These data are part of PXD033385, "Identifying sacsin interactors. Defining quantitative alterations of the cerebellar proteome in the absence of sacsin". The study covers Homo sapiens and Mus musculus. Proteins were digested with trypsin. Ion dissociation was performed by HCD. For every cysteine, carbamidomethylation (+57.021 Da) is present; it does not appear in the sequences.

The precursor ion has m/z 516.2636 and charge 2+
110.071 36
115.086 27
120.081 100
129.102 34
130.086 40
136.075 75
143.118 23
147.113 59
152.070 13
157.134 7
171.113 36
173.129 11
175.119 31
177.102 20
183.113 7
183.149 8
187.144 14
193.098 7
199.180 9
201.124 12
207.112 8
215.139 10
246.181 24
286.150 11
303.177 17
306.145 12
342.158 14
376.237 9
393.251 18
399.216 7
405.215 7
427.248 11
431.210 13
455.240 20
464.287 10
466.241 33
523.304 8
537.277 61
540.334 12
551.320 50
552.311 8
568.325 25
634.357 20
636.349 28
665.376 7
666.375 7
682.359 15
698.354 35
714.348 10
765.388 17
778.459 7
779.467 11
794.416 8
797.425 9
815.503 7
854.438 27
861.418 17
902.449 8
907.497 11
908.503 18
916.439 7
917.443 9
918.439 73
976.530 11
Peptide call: LGFM[Dioxidation]SAFVK - fairly confident, 90%
Elemental formula: C48H74N10O13S | Error: -3.0 ppm | Intensity explained: 40% | Order taken from the database: none
Peak identities: y1 +K at 147.113 | y2 +V at 246.181 | y3 +F at 393.251 | y4 +A at 464.287 | y5 +S at 551.320 | y6 +M[Dioxidation] at 714.348 | y7 +F at 861.418 | y7 2+ at 431.210 | y8 +G at 918.439 | b2 +LG at 171.113 | y1-H2O at 129.102 | y1-NH3 at 130.086 | a2 at 143.118 | int SAF at 306.145 | int SAFV at 405.215 | Imm-F at 120.081